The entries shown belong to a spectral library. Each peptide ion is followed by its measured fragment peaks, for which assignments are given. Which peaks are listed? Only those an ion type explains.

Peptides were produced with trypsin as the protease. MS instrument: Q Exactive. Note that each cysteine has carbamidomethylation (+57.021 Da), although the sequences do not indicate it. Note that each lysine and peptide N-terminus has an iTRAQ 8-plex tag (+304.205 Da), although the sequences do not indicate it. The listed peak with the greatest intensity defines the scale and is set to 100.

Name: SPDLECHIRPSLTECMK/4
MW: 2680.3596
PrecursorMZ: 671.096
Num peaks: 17
102.055 25 immonium E
104.053 21 immonium M
110.072 28 immonium H
133.043 44 immonium C(cam)
305.209 22 intact tag
392.241 49 b1
451.315 100 y1
582.358 29 y2
604.321 50 b3
647.335 4 b14+++
717.402 10 b4
742.387 20 y3
846.439 9 b5
847.443 9 b5 iso1
855.434 9 b12++
871.427 9 y4
970.488 10 b14++
Probability: 0.99

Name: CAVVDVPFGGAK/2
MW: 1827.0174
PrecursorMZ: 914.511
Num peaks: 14
305.209 20 intact tag
359.172 7 internal PFGG
437.243 11 a1
451.312 42 y1
465.241 49 b1
508.282 7 a2
536.276 50 b2
607.348 17 a3
635.343 55 b3
734.411 10 b4
849.439 100 b5
880.514 66 y6
948.514 41 b6
979.582 20 y7
Probability: 0.99

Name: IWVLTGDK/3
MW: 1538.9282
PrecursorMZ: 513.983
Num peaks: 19
131.081 4 internal TG-CO
159.077 7 internal TG
159.091 53 immonium W
187.144 8 internal LT-CO
197.129 6 internal LT-H2O
215.139 7 internal LT
305.208 31 intact tag
390.296 11 a1
418.292 100 b1
451.315 55 y1
566.338 15 y2
576.376 16 a2
604.371 84 b2
623.363 35 y3
675.441 8 a3
703.439 53 b3
724.408 29 y4
816.521 7 b4
837.484 8 y5
Probability: 0.95

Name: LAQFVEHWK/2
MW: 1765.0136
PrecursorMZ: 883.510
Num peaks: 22
110.072 38 immonium H
159.092 9 immonium W
305.208 27 intact tag
324.143 6 internal HW
390.298 21 a1
418.292 100 b1
451.314 45 y1
489.331 33 b2
565.319 7 b7++
617.391 35 b3
637.395 36 y2
736.463 6 a4
764.456 40 b4
774.451 29 y3
863.520 16 b5
903.490 21 y4
992.562 45 b6
1002.556 13 y5
1101.629 5 a7
1129.626 26 b7
1149.626 16 y6
1348.709 17 y8
Probability: 0.99